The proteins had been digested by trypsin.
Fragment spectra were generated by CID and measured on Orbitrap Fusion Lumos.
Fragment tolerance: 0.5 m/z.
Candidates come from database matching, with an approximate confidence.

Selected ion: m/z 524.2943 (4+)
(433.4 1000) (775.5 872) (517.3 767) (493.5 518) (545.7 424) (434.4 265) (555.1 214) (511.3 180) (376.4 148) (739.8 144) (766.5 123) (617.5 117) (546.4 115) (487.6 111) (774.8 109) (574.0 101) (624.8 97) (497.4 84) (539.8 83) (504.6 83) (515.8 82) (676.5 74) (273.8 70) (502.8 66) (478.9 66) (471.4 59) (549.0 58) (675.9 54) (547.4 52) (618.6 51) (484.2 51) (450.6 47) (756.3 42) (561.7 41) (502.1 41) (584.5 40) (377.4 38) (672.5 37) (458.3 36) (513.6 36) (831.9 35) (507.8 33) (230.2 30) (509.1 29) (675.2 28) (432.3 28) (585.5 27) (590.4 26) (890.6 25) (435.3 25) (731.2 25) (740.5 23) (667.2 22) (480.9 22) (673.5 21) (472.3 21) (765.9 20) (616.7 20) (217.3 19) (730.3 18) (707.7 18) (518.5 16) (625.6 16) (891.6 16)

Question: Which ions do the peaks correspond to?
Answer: 376.4 (y1), 377.4 (y1 iso1), 433.4 (y2), 434.4 (y2 iso1), 471.4 (b2), 472.3 (b2 iso1), 504.6 (y11³⁺), 517.3 (b11³⁺), 555.1 (b12³⁺), 574.0 (b13³⁺), 584.5 (b3), 617.5 (y4), 618.6 (y4 iso1), 624.8 (b8²⁺), 675.2 (b9²⁺), 739.8 (b10²⁺), 774.8 (b11²⁺)

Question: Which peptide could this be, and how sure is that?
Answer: [+229.1629]-LQIC[+57.0215]TQHHTEAIGK[+229.1629]
Posterior probability: 99%
Not ruled out: none

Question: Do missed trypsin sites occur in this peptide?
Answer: No.